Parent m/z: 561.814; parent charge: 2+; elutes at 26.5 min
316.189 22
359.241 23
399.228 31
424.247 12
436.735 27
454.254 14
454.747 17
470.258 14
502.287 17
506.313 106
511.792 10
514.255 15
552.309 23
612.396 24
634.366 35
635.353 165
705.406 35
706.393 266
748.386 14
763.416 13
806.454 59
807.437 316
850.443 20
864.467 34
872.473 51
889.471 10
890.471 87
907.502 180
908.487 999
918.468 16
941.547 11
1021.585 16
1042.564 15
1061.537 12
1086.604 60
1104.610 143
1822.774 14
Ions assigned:
908.487,y8
807.437,y7
706.393,y6
635.353,y5
506.313,y4
890.471,y8-H2O
399.228,b4-H2O
359.241,y3
316.189,b3
502.287,y9-H2O++
454.747,y8++
1021.585,y9
470.258,b5-H2O
Rank 1: TITTAQ[Deamidated]FALR
Estimated probability: 0.99
Theoretical neutral mass: 1121.6081 Da; Matched intensity: 71%; Backbone bonds with an ion: 7 of 9; Neutral mass: 1121.613 Da

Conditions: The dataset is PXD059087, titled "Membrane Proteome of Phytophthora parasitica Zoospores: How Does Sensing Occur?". The sample material stems from Phytophthora nicotianae. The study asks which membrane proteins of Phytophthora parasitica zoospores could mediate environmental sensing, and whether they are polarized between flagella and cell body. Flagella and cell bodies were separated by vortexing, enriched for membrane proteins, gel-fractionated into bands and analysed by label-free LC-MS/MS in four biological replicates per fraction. Experimental condition: material: zoospore flagella membrane fraction; time: zoospore stage; medium: V8 liquid medium, then 2% water agar for 7 days, zoospores released in water; extract: membrane-enriched (Mem-PER), SDS-PAGE gel band in-gel tryptic digest. Protease: trypsin. MS/MS acquired on timsTOF Pro.